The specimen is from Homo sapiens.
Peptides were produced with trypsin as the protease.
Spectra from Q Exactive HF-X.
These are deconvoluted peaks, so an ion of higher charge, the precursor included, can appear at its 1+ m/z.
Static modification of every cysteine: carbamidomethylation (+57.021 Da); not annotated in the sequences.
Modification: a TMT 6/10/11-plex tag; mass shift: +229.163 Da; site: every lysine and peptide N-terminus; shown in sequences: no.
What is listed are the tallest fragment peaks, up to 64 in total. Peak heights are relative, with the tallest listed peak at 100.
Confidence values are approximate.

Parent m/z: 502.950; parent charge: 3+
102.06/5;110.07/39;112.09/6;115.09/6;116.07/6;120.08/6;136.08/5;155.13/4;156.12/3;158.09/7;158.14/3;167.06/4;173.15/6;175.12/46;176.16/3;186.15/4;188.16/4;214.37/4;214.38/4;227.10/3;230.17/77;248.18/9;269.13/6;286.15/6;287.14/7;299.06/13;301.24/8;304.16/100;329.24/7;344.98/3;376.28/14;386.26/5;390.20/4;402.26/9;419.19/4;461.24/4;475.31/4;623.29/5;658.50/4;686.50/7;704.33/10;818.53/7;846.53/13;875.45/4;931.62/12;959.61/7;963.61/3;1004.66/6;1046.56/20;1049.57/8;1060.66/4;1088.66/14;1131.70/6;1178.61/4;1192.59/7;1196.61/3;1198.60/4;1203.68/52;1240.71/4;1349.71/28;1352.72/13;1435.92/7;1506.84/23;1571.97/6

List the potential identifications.
VKCLEDER (99%)

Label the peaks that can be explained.
imm E	102.06
imm R-NH3	112.09
y(1)-NH3	158.09
y(1)	175.12
whole tag	230.17
y(2)-H2O	286.15
y(2)-NH3	287.14
a(1)	301.24
y(2)	304.16
b(1)	329.24
y(3)	419.19
a(2)	658.50
b(2)	686.50
a(3)	818.53
b(3)	846.53
a(4)	931.62
b(4)	959.61
a(5)	1060.66
b(5)	1088.66
y(7)	1178.61
b(6)	1203.68
parent	1506.84

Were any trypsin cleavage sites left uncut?
1; cleavage was missed after K2.

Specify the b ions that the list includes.
b1, b2, b3, b4, b5 and b6.

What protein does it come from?
Coiled-coil domain-containing protein 186 (CCDC186, Q7Z3E2), residues 505 to 512.